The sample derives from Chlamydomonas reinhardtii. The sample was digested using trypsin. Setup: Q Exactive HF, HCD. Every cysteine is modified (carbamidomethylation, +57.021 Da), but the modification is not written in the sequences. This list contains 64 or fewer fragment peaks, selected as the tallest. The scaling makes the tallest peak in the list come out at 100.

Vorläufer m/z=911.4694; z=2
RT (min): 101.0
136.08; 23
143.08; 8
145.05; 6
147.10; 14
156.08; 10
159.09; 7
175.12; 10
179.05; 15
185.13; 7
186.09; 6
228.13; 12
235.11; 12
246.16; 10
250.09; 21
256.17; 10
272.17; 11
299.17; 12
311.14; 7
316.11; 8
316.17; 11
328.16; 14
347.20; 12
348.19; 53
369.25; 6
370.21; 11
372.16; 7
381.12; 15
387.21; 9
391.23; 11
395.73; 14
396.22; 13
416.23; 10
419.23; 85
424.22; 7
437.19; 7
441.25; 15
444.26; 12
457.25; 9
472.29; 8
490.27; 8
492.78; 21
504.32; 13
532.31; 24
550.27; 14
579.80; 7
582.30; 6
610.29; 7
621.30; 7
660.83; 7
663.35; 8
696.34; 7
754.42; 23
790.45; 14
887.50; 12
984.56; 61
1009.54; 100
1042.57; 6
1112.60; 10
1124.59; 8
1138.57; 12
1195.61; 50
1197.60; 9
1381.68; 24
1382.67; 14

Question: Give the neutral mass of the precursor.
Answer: 1820.924 Da, found by subtracting 1.00728 from the m/z and multiplying the difference by 2.

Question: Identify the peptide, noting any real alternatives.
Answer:
1) AALNAWGEPSAPAAVGSPR - 0.99

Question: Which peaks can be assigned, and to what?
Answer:
143.08 b2
159.09 Imm-W
175.12 y1
228.13 AVG internal
256.17 b3
272.17 y2
299.17 ALN internal
370.21 b4
372.16 NAW internal
396.22 PAAVG internal
416.23 y4
424.22 b5-NH3
441.25 b5
610.29 b6-NH3
754.42 y8
1009.54 y11
1138.57 y12
1195.61 y13
1381.68 y14

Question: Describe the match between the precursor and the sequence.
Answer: Against the calculated m/z of 911.4657, the error is +4.0 ppm.

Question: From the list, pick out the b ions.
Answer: b2, b3, b4 and b5.